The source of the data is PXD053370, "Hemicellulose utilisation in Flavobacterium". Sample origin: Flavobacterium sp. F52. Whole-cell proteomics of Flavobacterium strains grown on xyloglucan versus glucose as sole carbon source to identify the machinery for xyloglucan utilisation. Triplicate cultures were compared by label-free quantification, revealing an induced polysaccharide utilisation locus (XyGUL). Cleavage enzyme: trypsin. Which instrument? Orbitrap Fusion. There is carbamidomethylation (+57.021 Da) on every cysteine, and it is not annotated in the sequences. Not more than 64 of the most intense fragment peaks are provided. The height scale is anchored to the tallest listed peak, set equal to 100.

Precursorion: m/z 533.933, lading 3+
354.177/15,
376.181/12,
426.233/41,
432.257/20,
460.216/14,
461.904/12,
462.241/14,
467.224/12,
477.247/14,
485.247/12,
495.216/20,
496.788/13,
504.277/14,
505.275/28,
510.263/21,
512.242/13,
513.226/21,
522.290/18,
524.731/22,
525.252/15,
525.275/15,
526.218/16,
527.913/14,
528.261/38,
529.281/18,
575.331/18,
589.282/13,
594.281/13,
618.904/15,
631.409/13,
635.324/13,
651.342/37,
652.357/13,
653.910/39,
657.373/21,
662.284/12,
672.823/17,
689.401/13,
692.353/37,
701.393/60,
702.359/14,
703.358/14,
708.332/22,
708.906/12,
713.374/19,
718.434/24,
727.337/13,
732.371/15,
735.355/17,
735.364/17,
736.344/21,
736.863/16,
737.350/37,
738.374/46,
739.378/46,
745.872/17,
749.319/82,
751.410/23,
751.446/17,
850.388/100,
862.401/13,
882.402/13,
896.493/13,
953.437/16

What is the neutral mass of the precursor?
Subtract 1.00728 from the m/z and multiply the result by 3: 1598.777 Da.

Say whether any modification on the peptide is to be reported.
No reportable modification.

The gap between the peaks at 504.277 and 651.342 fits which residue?
The peaks are 147.065 apart, matching phenylalanine (F) with residue mass 147.068.

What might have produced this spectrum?
SENRFDLSFKNDK [0.90]

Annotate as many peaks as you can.
b6 = 749.319 | y6 = 738.374 | y7++ = 426.233 | y11++ = 692.353 | y5 = 651.342 | y11+++ 13C = 462.241 | y4 = 504.277 | int SFKN = 477.247 | y10++ = 635.324 | b12++ = 727.337 | b7 = 862.401 | y3 = 376.181 | y11+++ = 461.904